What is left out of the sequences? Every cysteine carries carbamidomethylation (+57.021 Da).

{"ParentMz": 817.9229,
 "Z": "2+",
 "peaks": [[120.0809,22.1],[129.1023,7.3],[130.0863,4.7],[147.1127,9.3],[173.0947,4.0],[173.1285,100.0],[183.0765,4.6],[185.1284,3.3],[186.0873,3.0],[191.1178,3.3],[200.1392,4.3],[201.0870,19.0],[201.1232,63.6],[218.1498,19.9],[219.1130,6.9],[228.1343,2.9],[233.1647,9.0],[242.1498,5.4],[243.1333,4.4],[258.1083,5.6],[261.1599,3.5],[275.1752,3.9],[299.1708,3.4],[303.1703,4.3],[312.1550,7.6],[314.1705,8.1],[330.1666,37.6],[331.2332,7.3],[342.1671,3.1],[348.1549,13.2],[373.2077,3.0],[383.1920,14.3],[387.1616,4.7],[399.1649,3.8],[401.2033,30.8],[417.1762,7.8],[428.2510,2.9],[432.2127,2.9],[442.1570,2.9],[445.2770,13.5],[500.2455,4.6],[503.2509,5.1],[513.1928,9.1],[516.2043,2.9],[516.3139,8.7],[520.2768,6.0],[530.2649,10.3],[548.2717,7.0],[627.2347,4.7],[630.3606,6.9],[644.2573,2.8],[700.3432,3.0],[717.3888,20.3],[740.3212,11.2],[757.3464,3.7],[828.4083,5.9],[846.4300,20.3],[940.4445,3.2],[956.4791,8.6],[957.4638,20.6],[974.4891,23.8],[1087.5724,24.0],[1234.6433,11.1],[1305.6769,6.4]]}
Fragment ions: y1 +K at 147.1127; y2 +A at 218.1498; y3 +I at 331.2332; y4 +N at 445.2770; y5 +A at 516.3139; y6 +N at 630.3606; y7 +S at 717.3888; y8 +E at 846.4300; y9 +Q at 974.4891; y10 +I at 1087.5724; y11 +F at 1234.6433; y12 +A at 1305.6769; b2 +SI at 201.1232; b3 +E at 330.1666; b4 +A at 401.2033; b5 +F at 548.2717; y1-H2O at 129.1023; y1-NH3 at 130.0863; y2-H2O at 200.1392; y4-NH3 at 428.2510; y9-H2O at 956.4791; y9-NH3 at 957.4638; b3-H2O at 312.1550; b4-H2O at 383.1920; b5-H2O at 530.2649; a2 at 173.1285; a4 at 373.2077; a5 at 520.2768; int. EA-H2O at 183.0765; int. IA at 185.1284; int. NA at 186.0873; int. AF-CO at 191.1178; int. EA at 201.0870; int. AF at 219.1130; int. NI at 228.1343; int. FI-CO at 233.1647; int. IQ at 242.1498; int. IE at 243.1333; int. QE at 258.1083; int. FI at 261.1599; int. ANI at 299.1708; int. IEA at 314.1705; int. EAF at 348.1549; int. SNAN at 387.1616; Imm-F at 120.0809
Rank 1: SIEAFIQESNANIAK
Est. probability: 99%
Elemental formula: C71H115N19O25; Calculated monoisotopic mass: 1633.8312 Da; Intensity explained: 88%; Backbone bonds with an ion: 13 of 14; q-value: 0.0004; Source protein: ATP synthase subunit d, mitochondrial (LOC118272318, A0A2H1W3Y3); Protein's organism: Spodoptera frugiperda; Order taken from the database: S1-I2

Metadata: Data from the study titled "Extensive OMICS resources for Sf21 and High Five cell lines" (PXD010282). Organisms in this study: Spodoptera frugiperda and Trichoplusia ni. Conditions of this sample: strain: Sf21; material: cells; extract: tryptic peptides, high pH reversed-phase prefractionated; method: MaxQuant Andromeda peak list, HCD FTMS. The protease used was trypsin. Fragments with a clear isotope pattern were recalculated as singly charged ions.